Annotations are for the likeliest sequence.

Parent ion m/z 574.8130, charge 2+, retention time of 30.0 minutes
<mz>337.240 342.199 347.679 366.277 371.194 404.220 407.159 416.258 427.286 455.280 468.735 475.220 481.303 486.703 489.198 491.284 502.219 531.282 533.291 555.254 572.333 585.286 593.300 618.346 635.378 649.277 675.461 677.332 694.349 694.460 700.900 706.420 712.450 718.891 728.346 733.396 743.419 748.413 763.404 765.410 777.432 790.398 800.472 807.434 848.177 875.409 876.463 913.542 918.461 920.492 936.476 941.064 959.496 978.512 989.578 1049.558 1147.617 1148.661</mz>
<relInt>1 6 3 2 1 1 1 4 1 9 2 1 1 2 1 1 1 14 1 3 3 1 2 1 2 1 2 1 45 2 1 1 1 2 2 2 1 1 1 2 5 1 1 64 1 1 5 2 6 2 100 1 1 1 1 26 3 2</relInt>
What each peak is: 416.26 (y3 +QLR), 531.28 (y4 +D), 694.35 (y5 +Y), 347.68 (y5++), 807.43 (y6 +L), 404.22 (y6++), 936.48 (y7 +E), 468.74 (y7++), 1049.56 (y8 +L), 342.20 (b3 +VLE), 455.28 (b4 +L), 618.35 (b5 +Y), 677.33 (y5-NH3), 790.40 (y6-NH3), 918.46 (y7-H2O), 427.29 (a4)
Proposed peptide: VLELYDQLR - 0.99
PTMs: none; Formula: C52H85N13O16; Calculated monoisotopic mass: 1147.6237 Da; Matched intensity: 79%; Source protein: Centromere protein H C-terminal domain-containing protein (PDIGIT_LOCUS13638, A0A9W4XYU1); Position in protein: 36-44; Precursor neutral mass: 1147.611 Da; Order not shown by the fragments: Q7-R9

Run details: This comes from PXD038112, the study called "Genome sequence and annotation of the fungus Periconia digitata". The sample is from Periconia digitata. Digest: trypsin. Spectrometer: timsTOF Pro.